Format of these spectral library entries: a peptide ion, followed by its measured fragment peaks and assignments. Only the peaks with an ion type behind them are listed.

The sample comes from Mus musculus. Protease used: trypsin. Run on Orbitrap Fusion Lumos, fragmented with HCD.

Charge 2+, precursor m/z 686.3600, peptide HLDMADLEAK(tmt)
201.123 3 internal LD-CO
219.080 5 internal DM-CO
223.155 100 a2
229.118 7 internal LD
230.170 39 cleaved tag
247.074 4 internal DM
251.150 80 b2
318.111 7 internal DMA
348.167 39 b3-H2O
366.177 34 b3
376.276 47 y1
429.198 3 internal ADLE
433.139 7 internal DMAD
447.313 61 y2
469.222 3 a4
497.217 10 b4
540.260 5 a5
558.344 6 y3-H2O
568.255 8 b5
576.355 33 y3
665.270 2 b6-H2O
677.354 4 precursor-H2O^2
683.281 16 b6
689.439 60 y4
787.439 3 y5-NH3
796.365 5 b7
804.466 34 y5
857.492 3 y6-H2O
875.503 39 y6
925.404 3 b8
988.531 3 y7-H2O
1006.543 37 y7
1103.558 7 y8-H2O
1104.542 5 y8-NH3
1121.569 77 y8
1234.654 28 y9
Confidence: 0.99

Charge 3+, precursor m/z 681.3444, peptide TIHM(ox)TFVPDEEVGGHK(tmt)
120.081 8 Imm-F
187.144 12 a2
213.087 19 internal PD
221.128 7 internal TF-CO
230.170 27 cleaved tag
249.090 11 internal M(ox)T
249.123 9 internal TF
257.171 23 y2^2
285.102 11 internal HM(ox)
285.682 10 y3^2
314.192 20 y4^2
334.187 9 b3-H2O
342.129 20 internal PDE
352.198 34 b3
363.727 12 y5^2
376.276 59 y1
396.159 6 internal M(ox)TF
419.242 6 y6-H2O^2
471.172 23 internal PDEE
483.764 5 y7-H2O^2
492.769 6 y7^2
499.233 7 b4
513.335 28 y2
533.218 6 internal HM(ox)TF
550.281 5 y8^2
570.239 5 internal PDEEV
570.356 24 y3
598.809 35 y9^2
600.281 7 b5
627.378 100 y4
726.446 32 y5
729.339 8 b6-H2O
747.349 12 b6
782.420 10 b7-CH4SO
828.407 6 b7-H2O
837.478 5 y6-H2O
846.418 17 b7
855.488 10 y6
984.531 10 y7
1099.559 9 y8
1178.601 5 y9-H2O
1196.610 68 y9
Confidence: 0.99

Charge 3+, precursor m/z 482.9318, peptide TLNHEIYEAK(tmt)
136.076 100 Imm-Y
187.144 31 a2
215.139 5 b2
224.114 6 internal NH-CO
224.160 3 y2^2
230.170 27 cleaved tag
239.114 3 internal HE-CO
249.098 4 internal HE-H2O
252.109 23 internal NH
265.118 6 internal YE-CO
267.109 13 internal HE
293.114 4 internal YE
329.182 2 b3
362.183 6 internal HEI-H2O
365.193 3 internal LNH
376.276 91 y1
380.193 4 internal HEI
381.152 24 internal NHE
438.246 13 a4
447.313 91 y2
449.214 3 b4-NH3
466.241 17 b4
494.236 11 internal LNHE
558.345 18 y3-H2O
567.289 11 a5
576.355 39 y3
577.273 7 b5-H2O
578.256 3 b5-NH3
595.283 48 b5
680.372 4 a6
708.367 15 b6
739.418 10 y4
852.501 3 y5
Confidence: 0.99